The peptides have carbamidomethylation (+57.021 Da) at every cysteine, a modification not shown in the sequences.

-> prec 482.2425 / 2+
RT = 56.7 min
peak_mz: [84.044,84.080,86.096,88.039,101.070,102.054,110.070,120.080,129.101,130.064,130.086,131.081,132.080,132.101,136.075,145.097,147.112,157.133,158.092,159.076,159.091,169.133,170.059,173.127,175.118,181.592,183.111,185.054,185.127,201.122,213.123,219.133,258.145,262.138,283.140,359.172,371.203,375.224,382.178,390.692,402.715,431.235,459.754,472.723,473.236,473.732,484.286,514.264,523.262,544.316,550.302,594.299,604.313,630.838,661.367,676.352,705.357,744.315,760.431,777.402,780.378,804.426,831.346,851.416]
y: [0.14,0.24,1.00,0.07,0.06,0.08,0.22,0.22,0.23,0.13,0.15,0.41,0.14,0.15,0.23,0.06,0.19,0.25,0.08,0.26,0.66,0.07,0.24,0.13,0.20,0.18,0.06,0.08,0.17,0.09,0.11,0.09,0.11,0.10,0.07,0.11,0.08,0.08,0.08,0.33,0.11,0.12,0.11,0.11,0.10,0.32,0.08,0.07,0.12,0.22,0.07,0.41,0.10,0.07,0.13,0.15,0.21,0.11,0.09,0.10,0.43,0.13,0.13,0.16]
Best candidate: WTDSVLDK
ID confidence: favoured, 80%
Other contenders: something else - outside chance, 20%
Measured neutral mass: 962.470 Da
Explained peaks: y_1 (147.112), y_2 (262.138), y_3 (375.224), y_6 (676.352), y_7 (777.402), y_1-H2O (129.101), y_1-NH3 (130.086), p-H2O 2+ (473.236), p-NH3 2+ (473.732), immonium K-NH3 (84.080), immonium L/I (86.096), immonium D (88.039), immonium W (159.091)

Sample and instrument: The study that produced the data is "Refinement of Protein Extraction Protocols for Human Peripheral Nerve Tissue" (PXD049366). Sample source (organism): Homo sapiens. The protein sample was treated with trypsin for digestion. These are HCD spectra acquired on Orbitrap Eclipse.